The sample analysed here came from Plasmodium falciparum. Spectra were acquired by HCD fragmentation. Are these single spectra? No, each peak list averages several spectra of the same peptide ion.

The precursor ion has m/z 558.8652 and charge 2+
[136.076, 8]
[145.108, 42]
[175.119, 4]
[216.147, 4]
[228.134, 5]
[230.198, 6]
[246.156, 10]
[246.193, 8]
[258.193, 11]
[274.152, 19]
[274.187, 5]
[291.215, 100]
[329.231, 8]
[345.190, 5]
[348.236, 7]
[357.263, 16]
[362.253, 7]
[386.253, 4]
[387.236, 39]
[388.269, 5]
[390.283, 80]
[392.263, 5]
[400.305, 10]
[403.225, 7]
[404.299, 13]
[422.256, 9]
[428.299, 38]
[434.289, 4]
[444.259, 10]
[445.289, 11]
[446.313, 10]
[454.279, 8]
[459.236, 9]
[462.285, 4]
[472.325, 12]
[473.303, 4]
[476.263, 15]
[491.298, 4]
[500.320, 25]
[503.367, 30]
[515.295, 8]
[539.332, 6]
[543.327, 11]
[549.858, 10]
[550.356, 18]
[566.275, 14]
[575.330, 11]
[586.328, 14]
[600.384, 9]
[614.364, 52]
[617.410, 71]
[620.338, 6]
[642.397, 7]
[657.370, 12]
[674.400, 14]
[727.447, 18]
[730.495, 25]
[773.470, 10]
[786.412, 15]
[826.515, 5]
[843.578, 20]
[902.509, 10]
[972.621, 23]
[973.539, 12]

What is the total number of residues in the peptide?
7 residues in total.

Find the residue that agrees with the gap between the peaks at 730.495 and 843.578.
The spacing comes out at 113.083. That corresponds to leucine or isoleucine (L/I), residue mass 113.084.

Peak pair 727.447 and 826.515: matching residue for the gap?
Spacing 99.068 -> valine (V), residue mass 99.068.

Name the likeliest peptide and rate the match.
- [+144.1021]-ELLNLVK[+144.1021] | very strong

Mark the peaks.
145.108: intact tag, 228.134: internal LN, 246.156: a1, 274.152: b1, 274.187: y1-NH3, 291.215: y1, 387.236: b2, 390.283: y2, 472.325: a3, 500.320: b3, 503.367: y3, 549.858: precursor-H2O²⁺, 550.356: precursor-NH3²⁺, 600.384: y4-NH3, 614.364: b4, 617.410: y4, 727.447: b5, 730.495: y5, 826.515: b6, 843.578: y6

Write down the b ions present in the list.
b1, b2, b3, b4, b5 and b6.

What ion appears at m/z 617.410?
The peak at m/z 617.410 comes from y4, that is, the last 4 residues (NLVK), charge 1+.

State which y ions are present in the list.
y1, y2, y3, y4, y5 and y6.